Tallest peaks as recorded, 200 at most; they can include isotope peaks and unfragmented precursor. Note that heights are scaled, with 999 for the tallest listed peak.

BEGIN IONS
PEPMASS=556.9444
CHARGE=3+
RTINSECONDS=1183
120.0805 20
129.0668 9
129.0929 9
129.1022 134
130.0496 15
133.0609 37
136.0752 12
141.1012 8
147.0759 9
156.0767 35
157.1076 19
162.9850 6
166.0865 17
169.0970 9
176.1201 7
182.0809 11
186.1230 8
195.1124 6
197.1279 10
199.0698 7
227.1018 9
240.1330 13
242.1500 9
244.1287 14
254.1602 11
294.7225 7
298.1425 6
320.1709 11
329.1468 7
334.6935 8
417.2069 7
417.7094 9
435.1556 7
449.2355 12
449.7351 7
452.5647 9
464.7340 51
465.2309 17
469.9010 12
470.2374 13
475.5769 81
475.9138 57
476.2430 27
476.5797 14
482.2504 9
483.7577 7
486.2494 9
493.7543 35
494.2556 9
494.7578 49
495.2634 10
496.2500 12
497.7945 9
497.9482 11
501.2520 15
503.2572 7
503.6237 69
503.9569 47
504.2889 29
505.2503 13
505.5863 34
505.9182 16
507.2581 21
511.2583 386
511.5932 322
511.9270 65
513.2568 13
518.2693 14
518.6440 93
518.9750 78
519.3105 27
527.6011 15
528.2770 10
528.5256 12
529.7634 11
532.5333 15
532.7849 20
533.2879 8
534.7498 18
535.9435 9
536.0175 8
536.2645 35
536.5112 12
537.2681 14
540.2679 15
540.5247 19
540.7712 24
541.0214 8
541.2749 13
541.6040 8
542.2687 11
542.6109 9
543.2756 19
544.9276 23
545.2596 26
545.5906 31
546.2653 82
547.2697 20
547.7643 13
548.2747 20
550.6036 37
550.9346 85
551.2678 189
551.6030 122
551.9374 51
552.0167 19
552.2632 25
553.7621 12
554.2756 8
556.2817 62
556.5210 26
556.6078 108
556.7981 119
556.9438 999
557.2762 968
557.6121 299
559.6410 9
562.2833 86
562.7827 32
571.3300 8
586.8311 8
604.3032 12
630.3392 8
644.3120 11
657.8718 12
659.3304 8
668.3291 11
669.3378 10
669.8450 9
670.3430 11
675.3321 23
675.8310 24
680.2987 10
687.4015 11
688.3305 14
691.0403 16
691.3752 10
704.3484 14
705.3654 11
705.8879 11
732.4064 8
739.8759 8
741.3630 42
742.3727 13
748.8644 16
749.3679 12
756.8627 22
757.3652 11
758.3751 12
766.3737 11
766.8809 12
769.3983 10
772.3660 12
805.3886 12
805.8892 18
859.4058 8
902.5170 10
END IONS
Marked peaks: 156.0767 (y1) | 644.3120 (y6) | 741.3630 (y7) | 449.2355 (y8^2) | 562.2833 (y10^2) | 675.3321 (y12^2) | 756.8627 (y13^2) | 320.1709 (b2) | 546.2653 (b4) | 772.3660 (b6) | 464.7340 (b7^2) | 513.2568 (b8^2) | 505.2503 (y9-17^2) | 748.8644 (b13-17^2) | 518.2693 (a4) | 550.9346 (precursor-18^3) | 551.2678 (precursor-17^3) | 556.9438 (precursor^3) | 470.2374 (int. ERPS) | 136.0752 (Imm-Y) | 449.7351 (y8^2+i) | 547.2697 (b4+i) | 551.6030 (precursor-17^3+i) | 551.9374 (precursor-17^3+2i) | 557.2762 (precursor^3+i) | 557.6121 (precursor^3+2i) | 562.7827 (y10^2+i) | 675.8310 (y12^2+i) | 742.3727 (y7+i) | 749.3679 (b13-17^2+i) | 757.3652 (y13^2+i)
Peptide call: RYPEPERPSSRASH
Reliability: 99%
Theoretical neutral mass: 1667.8128 Da; Precursor error: -0.9 ppm; Explained intensity: 51%; Backbone bonds with an ion: 7 of 13; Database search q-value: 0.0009; From protein: Protein transport protein Sec16A (SEC16A, O15027); Location: 1214-1227; Species: Homo sapiens; Precursor neutral mass: 1667.811 Da; Peptide ends: one end was not made by the enzyme; Residues the ladder does not order: P3-E4, P5-E6, S9-S13

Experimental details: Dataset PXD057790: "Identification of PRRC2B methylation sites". The sample was prepared from Homo sapiens. Experimental condition: strain: HEK 293T; extract: chymotrypsin digest. Protease: chymotrypsin. Fragment spectra were generated by HCD and measured on Q Exactive.